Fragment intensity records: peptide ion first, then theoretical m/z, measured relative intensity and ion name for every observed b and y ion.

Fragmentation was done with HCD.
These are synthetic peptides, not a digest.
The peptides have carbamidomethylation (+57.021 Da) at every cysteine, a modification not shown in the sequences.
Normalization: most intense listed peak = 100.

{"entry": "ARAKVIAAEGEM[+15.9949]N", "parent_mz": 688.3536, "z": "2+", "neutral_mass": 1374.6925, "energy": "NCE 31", "mz": [133.061,228.146,280.096,299.183,409.139,427.278,455.777,466.160,484.288,526.346,548.809,595.203,622.327,639.430,666.240,710.467,737.277,781.504,850.361,910.547,967.568,1096.611,1148.562,1243.646], "intensity": [12,8,100,4,9,18,7,27,9,39,49,17,64,71,22,62,20,59,10,83,22,62,2,3], "ion": ["y1","b2","y2","b3","y3","b4","b9++","y4","b10++","b5","b11++","y5","b12++","b6","y6","b7","y7","b8","y8","b9","b10","b11","y11","b12"]}

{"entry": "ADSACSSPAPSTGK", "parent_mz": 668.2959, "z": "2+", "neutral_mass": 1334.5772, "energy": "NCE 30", "mz": [147.113,187.071,204.134,274.103,305.182,345.140,392.214,489.267,496.229,505.171,531.748,560.304,657.357,679.235,744.389,831.421,847.325,991.451,1062.488,1149.521], "intensity": [4,18,11,31,9,14,6,81,18,14,9,9,100,11,43,97,7,69,13,11], "ion": ["y1","b2","y2","b3","y3","b4","y4","y5","y10++","b5","y11++","y6","y7","b7","y8","y9","b9","y10","y11","y12"]}

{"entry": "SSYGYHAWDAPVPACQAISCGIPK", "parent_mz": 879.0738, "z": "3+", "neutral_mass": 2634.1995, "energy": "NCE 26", "mz": [147.113,244.166,357.250,414.271,567.276,569.733,574.302,618.259,651.321,661.334,667.794,695.278,716.320,749.381,766.315,774.418,845.455,931.402,952.395,973.514,1031.460,1067.422,1133.544,1138.459,1204.581,1235.512,1301.634,1334.580,1502.670], "intensity": [4,65,1,3,8,5,7,24,100,23,6,4,3,4,9,19,17,6,7,13,3,12,14,46,6,4,42,60,2], "ion": ["y1","y2","y3","y4","y10++","b10++","y5","b11++","y12++","y6","b12++","b6","b13++","y14++","b7","y7","y8","b17++","b8","y9","b19++","b9","y10","b10","y11","b11","y12","b12","b14"]}

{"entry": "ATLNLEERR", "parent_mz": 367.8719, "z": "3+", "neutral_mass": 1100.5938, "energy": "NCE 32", "mz": [166.114,173.092,175.119,230.635,295.156,331.220,351.698,408.720,460.263,465.262,515.786,589.305,702.389,816.432], "intensity": [12,14,33,14,3,13,16,65,5,100,38,6,4,5], "ion": ["y2++","b2","y1","y3++","y4++","y2","y5++","y6++","y3","y7++","y8++","y4","y5","y6"]}

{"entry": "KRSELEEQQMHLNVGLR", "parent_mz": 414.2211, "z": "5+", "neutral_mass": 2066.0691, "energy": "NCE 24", "mz": [144.605,173.116,175.119,222.650,288.203,307.685,345.224,372.206,399.217,404.743,436.727,444.293,466.226,470.263,500.757,503.921,534.293,541.935,558.336,564.786,574.958,598.322,614.362,630.306,671.420,698.836,743.405,755.378,808.479,812.399,872.447], "intensity": [2,3,21,3,43,7,100,20,2,12,22,4,11,24,15,11,11,76,4,2,2,2,3,4,6,6,3,2,2,4,1], "ion": ["y2++","y3++","y1","y4++","y2","b5++","y3","b6++","y10+++","y7++","b7++","y4","b11+++","y8++","b8++","b12+++","y9++","b13+++","y5","b9++","b14+++","y10++","b5","b10++","y6","b11++","b6","b12++","y7","b13++","b7"]}

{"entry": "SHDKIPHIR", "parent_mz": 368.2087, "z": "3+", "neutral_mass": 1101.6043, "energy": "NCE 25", "mz": [175.119,213.135,225.098,234.614,261.661,288.203,291.156,318.203,339.682,340.125,382.250,408.212,425.262,439.764,464.754,468.220,508.293,522.315,581.304,635.399,763.494], "intensity": [7,5,41,1,54,15,6,2,3,13,5,4,30,19,1,19,4,100,11,8,1], "ion": ["y1","y3++","b2","b4++","y4++","y2","b5++","y5++","b6++","b3","y6++","b7++","y3","y7++","b8++","b4","y8++","y4","b5","y5","y6"]}

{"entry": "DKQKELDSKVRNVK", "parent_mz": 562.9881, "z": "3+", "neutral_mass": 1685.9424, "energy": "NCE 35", "mz": [147.113,244.129,246.181,308.200,315.166,360.224,371.708,372.188,372.248,415.764,429.222,472.738,473.277,500.283,516.325,529.819,536.785,594.341,615.394,629.325,658.388,664.370,721.392,722.418,742.409,770.926,830.521,857.436,944.468,945.548,1058.632,1187.674], "intensity": [17,20,2,1,1,2,2,16,6,100,4,1,7,4,10,13,5,27,25,4,52,1,4,42,5,8,12,19,1,6,3,5], "ion": ["y1","b2","y2","y5++","b5++","y3","b6++","b3","y6++","y7++","b7++","b8++","y8++","b4","y4","y9++","b9++","y10++","y5","b5","y11++","b11++","b12++","y12++","b6","b13++","y7","b7","b8","y8","y9","y10"]}

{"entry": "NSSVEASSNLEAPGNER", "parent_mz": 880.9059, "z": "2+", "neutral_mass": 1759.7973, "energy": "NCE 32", "mz": [175.119,202.082,289.114,304.162,388.183,475.226,517.225,572.279,588.262,643.316,772.358,885.442,989.453,999.485,1086.517,1173.549,1244.587,1373.629,1472.698,1559.730], "intensity": [12,30,11,3,4,6,5,100,5,64,38,19,4,21,36,57,51,50,8,4], "ion": ["y1","b2","b3","y2","b4","y4","b5","y5","b6","y6","y7","y8","b10","y9","y10","y11","y12","y13","y14","y15"]}

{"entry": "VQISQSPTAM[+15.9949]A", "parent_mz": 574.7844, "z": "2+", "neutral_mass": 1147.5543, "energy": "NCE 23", "mz": [228.134,237.090,308.127,341.218,428.250,506.228,556.309,593.260,643.341,721.319,808.351,841.441,912.479,921.435], "intensity": [100,85,25,42,17,92,32,79,32,11,24,16,41,26], "ion": ["b2","y2","y3","b3","b4","y5","b5","y6","b6","y7","y8","b8","b9","y9"]}

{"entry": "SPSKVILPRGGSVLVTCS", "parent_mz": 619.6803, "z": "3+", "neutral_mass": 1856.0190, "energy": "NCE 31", "mz": [106.050,185.092,266.081,272.124,367.128,400.219,466.197,499.287,590.346,612.372,639.880,696.422,725.456,745.956,796.480,1278.753,1391.837], "intensity": [11,8,57,3,25,11,1,16,5,9,51,100,8,47,20,3,4], "ion": ["y1","b2","y2","b3","y3","b4","y4","b5","b12++","b6","b13++","b14++","b7","b15++","b16++","b13","b14"]}

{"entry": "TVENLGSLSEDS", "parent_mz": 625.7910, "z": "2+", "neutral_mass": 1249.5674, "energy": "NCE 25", "mz": [106.050,201.123,221.077,330.166,350.119,437.151,444.209,550.235,557.293,614.314,637.268,694.289,701.346,807.373,814.430,901.463,921.416,1030.505,1050.459,1145.532], "intensity": [14,100,88,21,12,43,21,20,39,12,8,28,17,11,14,6,6,6,9,7], "ion": ["y1","b2","y2","b3","y3","y4","b4","y5","b5","b6","y6","y7","b7","y8","b8","b9","y9","b10","y10","b11"]}